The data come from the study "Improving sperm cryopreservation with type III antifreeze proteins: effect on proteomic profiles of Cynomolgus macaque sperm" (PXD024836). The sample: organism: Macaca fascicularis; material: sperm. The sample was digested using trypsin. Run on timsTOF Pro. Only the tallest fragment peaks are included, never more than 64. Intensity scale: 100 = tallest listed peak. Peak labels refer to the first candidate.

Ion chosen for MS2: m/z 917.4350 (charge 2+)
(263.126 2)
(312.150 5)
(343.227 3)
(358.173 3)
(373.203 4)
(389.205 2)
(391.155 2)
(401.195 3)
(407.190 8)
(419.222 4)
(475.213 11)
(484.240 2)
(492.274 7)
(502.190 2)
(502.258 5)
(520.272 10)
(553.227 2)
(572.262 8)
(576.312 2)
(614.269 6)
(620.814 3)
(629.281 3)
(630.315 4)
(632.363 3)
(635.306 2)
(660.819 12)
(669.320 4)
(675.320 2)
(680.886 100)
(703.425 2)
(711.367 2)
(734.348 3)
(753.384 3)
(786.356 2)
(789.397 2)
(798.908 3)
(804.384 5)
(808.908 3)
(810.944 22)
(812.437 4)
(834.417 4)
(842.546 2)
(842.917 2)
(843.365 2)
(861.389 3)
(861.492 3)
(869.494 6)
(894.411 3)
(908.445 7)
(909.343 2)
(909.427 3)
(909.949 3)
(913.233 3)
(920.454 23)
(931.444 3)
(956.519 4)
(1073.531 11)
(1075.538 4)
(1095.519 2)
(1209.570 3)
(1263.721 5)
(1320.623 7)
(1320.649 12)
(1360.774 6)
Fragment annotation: y5 675.320, y9 1073.531, b5 614.269, b8 931.444, precursor-18(2+) 908.445
Leading candidate: LDQQEFGLDLEELER
Est. probability: 90%
Calculated monoisotopic mass: 1832.8792 Da | Precursor mass error: -13.0 ppm | Share of listed intensity explained: 7% | Backbone bonds with an ion: 4 of 14 | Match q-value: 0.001 | Measured neutral mass: 1832.855 Da | Order taken from the database: L1-E5, G7-L8, D9-L10, E11-R15